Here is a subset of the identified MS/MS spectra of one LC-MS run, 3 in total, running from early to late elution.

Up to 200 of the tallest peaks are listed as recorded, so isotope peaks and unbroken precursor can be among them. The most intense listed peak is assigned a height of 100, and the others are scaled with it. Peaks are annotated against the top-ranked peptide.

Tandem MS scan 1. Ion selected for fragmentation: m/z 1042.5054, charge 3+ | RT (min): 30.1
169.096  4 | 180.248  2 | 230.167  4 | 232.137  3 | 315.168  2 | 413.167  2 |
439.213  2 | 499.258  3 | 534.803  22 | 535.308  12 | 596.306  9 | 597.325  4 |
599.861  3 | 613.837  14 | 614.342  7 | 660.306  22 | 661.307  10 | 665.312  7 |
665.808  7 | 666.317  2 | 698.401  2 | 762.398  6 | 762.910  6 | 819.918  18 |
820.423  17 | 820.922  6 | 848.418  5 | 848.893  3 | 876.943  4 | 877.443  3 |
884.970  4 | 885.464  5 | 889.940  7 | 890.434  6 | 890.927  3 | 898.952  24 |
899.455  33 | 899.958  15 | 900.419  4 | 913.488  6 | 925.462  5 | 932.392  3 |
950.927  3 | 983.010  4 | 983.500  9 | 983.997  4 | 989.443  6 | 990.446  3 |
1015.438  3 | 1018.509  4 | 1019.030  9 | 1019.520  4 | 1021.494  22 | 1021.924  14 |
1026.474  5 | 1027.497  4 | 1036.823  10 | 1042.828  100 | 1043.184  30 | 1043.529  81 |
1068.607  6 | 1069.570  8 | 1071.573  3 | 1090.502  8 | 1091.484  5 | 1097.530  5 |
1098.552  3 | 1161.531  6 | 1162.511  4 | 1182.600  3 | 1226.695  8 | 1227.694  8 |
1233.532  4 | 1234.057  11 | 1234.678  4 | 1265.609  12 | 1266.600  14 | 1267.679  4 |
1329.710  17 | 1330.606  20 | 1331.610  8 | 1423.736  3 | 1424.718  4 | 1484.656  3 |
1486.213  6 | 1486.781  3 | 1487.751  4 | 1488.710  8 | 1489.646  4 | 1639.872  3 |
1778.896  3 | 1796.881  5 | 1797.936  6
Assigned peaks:
mz,ion
232.14,y2 +GR
660.31,y6
989.44,y10
1090.50,y11 +T
1161.53,y12 +A
665.31,y14^2 +PA
1068.61,b4
534.80,b4^2
1226.70,b6 +GT
613.84,b6^2
762.40,b9^2 +PAE
819.92,b10^2 +D
848.42,b11^2 +G
1796.88,b12 +T
898.95,b12^2
983.01,b14^2 +PA
1018.51,b15^2 +A
1097.53,b17^2 +TG
499.26,y5-64
596.31,y6-64
1265.61,y14-64
1778.90,b12-18
889.94,b12-18^2
1036.82,p-17^3
535.31,b4^2+i
614.34,b6^2+i
661.31,y6+i
665.81,y14^2+i
820.42,b10^2+i
820.92,b10^2+2i
890.43,b12-18^2+i
899.46,b12^2+i
899.96,b12^2+2i
990.45,y10+i
1227.69,b6+i
Proposed peptide: (tmtpro)-K(tmtpro)SEDGTPAEDGTPAATGGSQPPSM(ox)GR
Reliability: high
Alternative assignments: none
Error: -9.1 ppm

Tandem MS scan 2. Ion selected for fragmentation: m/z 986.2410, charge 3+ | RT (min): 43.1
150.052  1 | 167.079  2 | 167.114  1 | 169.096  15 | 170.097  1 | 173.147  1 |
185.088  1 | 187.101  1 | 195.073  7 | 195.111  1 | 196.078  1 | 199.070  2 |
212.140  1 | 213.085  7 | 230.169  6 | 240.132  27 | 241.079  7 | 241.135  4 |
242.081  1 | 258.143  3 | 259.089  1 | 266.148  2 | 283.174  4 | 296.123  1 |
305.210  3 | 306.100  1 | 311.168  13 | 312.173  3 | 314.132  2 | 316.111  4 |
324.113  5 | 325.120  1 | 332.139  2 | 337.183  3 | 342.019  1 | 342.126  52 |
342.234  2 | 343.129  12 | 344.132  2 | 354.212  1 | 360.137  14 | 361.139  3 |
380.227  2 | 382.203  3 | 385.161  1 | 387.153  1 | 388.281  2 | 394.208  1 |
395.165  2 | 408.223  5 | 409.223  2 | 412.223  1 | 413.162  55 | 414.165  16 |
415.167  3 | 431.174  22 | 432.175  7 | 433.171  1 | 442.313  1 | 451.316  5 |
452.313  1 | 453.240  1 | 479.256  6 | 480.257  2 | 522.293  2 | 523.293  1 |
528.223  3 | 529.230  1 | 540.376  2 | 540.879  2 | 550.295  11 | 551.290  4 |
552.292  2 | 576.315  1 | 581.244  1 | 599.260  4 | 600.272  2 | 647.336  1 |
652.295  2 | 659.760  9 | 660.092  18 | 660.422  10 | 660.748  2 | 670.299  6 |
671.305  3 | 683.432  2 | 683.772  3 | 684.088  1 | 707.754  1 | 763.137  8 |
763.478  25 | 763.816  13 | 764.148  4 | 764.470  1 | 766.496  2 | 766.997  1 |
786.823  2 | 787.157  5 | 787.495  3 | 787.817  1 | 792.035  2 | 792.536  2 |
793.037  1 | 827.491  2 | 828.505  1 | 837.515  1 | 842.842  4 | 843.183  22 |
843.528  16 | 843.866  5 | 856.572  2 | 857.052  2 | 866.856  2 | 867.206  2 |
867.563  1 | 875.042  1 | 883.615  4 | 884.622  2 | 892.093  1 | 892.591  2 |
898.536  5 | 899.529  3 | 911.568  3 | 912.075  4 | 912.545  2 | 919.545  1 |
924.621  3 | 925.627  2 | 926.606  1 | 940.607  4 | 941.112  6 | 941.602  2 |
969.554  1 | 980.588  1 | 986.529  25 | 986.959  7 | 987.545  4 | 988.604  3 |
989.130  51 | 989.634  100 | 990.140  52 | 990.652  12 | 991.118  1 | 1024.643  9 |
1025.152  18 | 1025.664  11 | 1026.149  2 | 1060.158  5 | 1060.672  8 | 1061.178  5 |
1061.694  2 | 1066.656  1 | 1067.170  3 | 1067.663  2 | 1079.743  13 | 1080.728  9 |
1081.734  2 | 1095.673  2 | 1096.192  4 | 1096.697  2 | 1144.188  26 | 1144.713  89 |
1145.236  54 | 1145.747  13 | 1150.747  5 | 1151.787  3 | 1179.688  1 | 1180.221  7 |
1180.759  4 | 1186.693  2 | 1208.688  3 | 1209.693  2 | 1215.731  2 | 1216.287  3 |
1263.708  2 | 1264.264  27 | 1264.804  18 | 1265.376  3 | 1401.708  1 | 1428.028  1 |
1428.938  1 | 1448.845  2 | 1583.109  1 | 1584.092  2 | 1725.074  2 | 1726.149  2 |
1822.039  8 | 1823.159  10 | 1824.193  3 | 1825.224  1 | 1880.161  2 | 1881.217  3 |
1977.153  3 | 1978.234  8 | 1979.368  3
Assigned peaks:
mz,ion
451.32,y1 +K(tmtpro)
883.62,y2 +K(tmtpro)
442.31,y2^2
1079.74,y4 +PV
540.38,y4^2
1150.75,y5 +A
792.04,y6^2 +K(tmtpro)
856.57,y7^2 +E
892.09,y8^2 +A
1880.16,y9 +P
940.61,y9^2
989.13,y10^2 +P
1024.64,y11^2 +A
1060.16,y12^2 +A
1095.67,y13^2 +A
1144.19,y14^2 +P
259.09,b2 +(ac)-SE
360.14,b3 +T
431.17,b4 +A
528.22,b5 +P
599.26,b6 +A
670.30,b7 +A
241.08,b2-18
342.13,b3-18
413.16,b4-18
581.24,b6-18
652.30,b7-18
332.14,a3
240.13,internal-APA
266.15,internal-APP
311.17,internal-APAA
337.18,internal-PAAP
408.22,internal-PAAPA
479.26,internal-PAAPAA
827.49,internal-PPAEK(tmtpro)
305.21,intact tag
241.14,internal-APA+i
242.08,b2-18+i
312.17,internal-APAA+i
343.13,b3-18+i
344.13,b3-18+2i
361.14,b3+i
409.22,internal-PAAPA+i
414.17,b4-18+i
415.17,b4-18+2i
432.18,b4+i
480.26,internal-PAAPAA+i
529.23,b5+i
540.88,y4^2+i
671.31,b7+i
792.54,y6^2+i
793.04,y6^2+2i
884.62,y2+i
892.59,y8^2+i
941.11,y9^2+i
989.63,y10^2+i
990.14,y10^2+2i
1025.15,y11^2+i
Proposed peptide: (ac)-SETAPAAPAAAPPAEK(tmtpro)APVK(tmtpro)K(tmtpro)
Reliability: very high
Alternative assignments: none
Error: -6.9 ppm

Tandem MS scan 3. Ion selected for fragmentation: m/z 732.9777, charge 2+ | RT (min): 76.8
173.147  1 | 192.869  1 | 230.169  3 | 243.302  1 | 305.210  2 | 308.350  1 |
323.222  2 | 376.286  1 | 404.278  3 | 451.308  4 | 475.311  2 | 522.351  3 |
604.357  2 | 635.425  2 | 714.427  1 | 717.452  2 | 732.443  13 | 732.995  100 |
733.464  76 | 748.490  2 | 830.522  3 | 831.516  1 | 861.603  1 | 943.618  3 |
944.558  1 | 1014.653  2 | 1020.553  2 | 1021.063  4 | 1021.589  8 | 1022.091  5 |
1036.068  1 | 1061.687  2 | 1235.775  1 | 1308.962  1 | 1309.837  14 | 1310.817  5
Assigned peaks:
mz,ion
451.31,y1 +K(tmtpro)
522.35,y2 +A
635.43,y3 +L
861.60,y5 +LL
1061.69,y7 +AE
404.28,b1 +(tmtpro)-V
475.31,b2 +A
604.36,b3 +E
717.45,b4 +L
830.52,b5 +L
943.62,b6 +L
1014.65,b7 +A
376.29,a1
305.21,intact tag
Proposed peptide: (tmtpro)-VAELLLAK(tmtpro)
Reliability: very high
Alternative assignments: none
Error: -11.2 ppm

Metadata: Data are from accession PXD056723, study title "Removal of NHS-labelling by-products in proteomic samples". The study's record names Homo sapiens and Bos taurus. The study develops a post-labelling treatment to reverse over-labelling of serine, threonine and tyrosine residues by NHS-ester isobaric (TMT) reagents, aiming to improve identification and quantitation. A BSA/casein digest was treated with methanol, ammonium hydroxide, hydroxylamine or methylamine, and TMTpro-labelled Expi293 human cell peptides were quenched with Tris, hydroxylamine or methylamine, then pooled and phospho-enriched to test compatibility with phosphopeptides. Proteins were cut into peptides with trypsin. Recorded with HCD fragmentation (instrument: Orbitrap Ascend).